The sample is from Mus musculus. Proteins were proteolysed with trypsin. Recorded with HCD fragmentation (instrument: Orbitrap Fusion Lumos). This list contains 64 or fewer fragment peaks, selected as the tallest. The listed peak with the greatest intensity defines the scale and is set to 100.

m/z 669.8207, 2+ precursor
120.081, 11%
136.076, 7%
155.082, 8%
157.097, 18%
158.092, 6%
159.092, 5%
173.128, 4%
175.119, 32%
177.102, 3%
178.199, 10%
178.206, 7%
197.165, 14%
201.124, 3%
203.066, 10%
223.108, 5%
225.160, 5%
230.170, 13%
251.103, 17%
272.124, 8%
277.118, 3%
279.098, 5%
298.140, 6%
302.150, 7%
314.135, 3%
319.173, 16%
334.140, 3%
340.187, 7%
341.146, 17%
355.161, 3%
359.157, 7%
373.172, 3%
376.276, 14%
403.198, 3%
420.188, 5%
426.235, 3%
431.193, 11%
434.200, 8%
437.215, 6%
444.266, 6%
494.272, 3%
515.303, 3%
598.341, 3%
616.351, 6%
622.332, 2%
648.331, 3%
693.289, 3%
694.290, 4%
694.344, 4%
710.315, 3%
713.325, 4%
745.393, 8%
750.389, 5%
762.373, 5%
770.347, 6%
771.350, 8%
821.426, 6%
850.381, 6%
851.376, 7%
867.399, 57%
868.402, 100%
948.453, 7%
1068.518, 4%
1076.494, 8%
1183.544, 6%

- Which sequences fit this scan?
  1. GVDSIPGFEFDR | 0.99

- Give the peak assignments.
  {"imm. F": 120.08, "b2": 157.10, "y1-NH3": 158.09, "y1": 175.12, "b3": 272.12, "internal PGF": 302.15, "internal GFE": 334.14, "b4-H2O": 341.15, "b4": 359.16, "y3-NH3": 420.19, "internal PGFE": 431.19, "y7^2": 434.20, "y3": 437.22, "internal PGFEFD": 693.29, "y5": 713.33, "y6": 770.35, "y7-NH3": 850.38, "y7": 867.40}

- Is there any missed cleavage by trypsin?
  No, none.

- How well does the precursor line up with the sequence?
  From the calculated m/z, 669.8199, an error of +1.2 ppm follows.